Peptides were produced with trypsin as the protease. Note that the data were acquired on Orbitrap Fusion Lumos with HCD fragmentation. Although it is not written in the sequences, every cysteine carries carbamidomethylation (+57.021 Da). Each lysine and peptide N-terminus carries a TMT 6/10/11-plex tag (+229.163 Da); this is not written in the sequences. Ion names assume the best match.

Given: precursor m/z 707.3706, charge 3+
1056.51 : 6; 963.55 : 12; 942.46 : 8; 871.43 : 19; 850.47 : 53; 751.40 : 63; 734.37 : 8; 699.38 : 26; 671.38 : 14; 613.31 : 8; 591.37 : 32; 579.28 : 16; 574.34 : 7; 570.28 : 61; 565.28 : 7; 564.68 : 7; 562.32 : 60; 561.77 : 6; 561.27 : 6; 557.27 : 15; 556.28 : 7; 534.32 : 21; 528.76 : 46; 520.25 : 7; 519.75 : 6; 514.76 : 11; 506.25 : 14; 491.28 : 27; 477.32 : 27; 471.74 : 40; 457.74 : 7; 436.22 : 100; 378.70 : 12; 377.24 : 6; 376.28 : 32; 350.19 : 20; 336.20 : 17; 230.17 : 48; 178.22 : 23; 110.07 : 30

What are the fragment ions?
376.28 (y1 +K), 477.32 (y2 +T), 591.37 (y3 +N), 751.40 (y4 +C), 850.47 (y5 +V), 963.55 (y6 +I), 377.24 (b1 +F), 491.28 (b2 +N), 562.32 (b3 +A), 699.38 (b4 +H), 350.19 (b4 2+), 378.70 (b5 2+ +G), 871.43 (b6 +D), 436.22 (b6 2+), 942.46 (b7 +A), 471.74 (b7 2+), 1056.51 (b8 +N), 528.76 (b8 2+), 579.28 (b9 2+ +T), 574.34 (y3-NH3), 734.37 (y4-NH3), 519.75 (b8-H2O 2+), 520.25 (b8-NH3 2+), 570.28 (b9-H2O 2+), 534.32 (a3), 671.38 (a4), 110.07 (immonium H), 230.17 (whole tag)

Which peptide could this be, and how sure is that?
FNAHGDANTIVCNTK (very high, 99%)

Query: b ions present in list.
b1, b2, b3, b4, b5, b6, b7, b8 and b9.

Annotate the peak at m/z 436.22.
Peak at m/z 436.22, assigned b6 2+: the first 6 residues (FNAHGD), charge 2+.

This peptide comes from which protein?
Galectin-1 (Lgals1, P16045), residues 50 to 64.

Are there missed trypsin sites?
Zero.